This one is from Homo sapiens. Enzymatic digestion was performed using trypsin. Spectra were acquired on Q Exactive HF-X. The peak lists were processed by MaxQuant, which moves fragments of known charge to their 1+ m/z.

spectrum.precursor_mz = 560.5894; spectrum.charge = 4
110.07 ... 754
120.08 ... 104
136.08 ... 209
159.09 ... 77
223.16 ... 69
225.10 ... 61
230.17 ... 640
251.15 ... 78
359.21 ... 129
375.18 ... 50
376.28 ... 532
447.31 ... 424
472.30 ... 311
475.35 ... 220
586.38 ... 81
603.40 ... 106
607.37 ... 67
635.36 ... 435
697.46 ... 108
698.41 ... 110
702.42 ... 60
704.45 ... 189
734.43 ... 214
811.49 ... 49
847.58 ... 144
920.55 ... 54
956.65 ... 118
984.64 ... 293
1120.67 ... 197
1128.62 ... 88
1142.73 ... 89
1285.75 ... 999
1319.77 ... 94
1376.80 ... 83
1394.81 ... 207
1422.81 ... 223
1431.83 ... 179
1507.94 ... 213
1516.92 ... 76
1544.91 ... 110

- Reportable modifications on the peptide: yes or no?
  Yes, modified as follows: a TMT 6/10/11-plex tag on the N-terminus, a TMT 6/10/11-plex tag on K3 and a TMT 6/10/11-plex tag on K12.

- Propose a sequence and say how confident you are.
  [+229.1629]-FLK[+229.1629]HWDHLTQVK[+229.1629], very high, 99%

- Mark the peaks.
  immonium H 110.07, immonium F 120.08, immonium W 159.09, internal-HL-CO 223.16, intact tag 230.17, internal-HL 251.15, y_1 376.28, y_2 475.35, y_3-NH3 586.38, y_3 603.40, y_4 704.45, b_3 847.58, a_4 956.65, b_4 984.64, b_6 1285.75, a_7 1394.81, b_7 1422.81

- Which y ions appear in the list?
  y1, y2, y3 and y4.